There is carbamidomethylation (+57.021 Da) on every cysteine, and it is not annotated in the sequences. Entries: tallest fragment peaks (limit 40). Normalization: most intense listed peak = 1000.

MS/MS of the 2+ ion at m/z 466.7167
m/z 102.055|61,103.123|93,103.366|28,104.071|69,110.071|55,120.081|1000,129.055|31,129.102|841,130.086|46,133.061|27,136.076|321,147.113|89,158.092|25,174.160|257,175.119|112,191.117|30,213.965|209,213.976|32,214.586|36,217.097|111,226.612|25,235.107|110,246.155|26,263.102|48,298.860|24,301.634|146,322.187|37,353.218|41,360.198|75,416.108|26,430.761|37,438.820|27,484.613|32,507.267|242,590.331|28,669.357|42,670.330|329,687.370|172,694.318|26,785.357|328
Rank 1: FDYFNAR
Confidence: firm
Molecular formula: C44H57N11O12; Precursor mass error: +0.0 ppm; Explained intensity: 49%; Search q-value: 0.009; Neutral mass: 931.419 Da
Fragment ions:
| m/z | ion |
|---|---|
| 120.08 | immonium F |
| 136.08 | immonium Y |
| 158.09 | y1-17 |
| 175.12 | y1 |
| 235.11 | a2 |
| 246.16 | y2 |
| 263.10 | b2 |
| 360.20 | y3 |
| 507.27 | y4 |
| 670.33 | y5 |
| 785.36 | y6 |

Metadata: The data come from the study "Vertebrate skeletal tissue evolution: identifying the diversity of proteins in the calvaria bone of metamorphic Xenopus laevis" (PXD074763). This sample is of Xenopus laevis origin. Recorded for this sample: material: calvaria bone (frontoparietal); time: stage NF60 (metamorphic tadpole). Digestion: trypsin. Spectrometer: Q Exactive HF-X. Note that fragments of known charge are reported as if singly charged.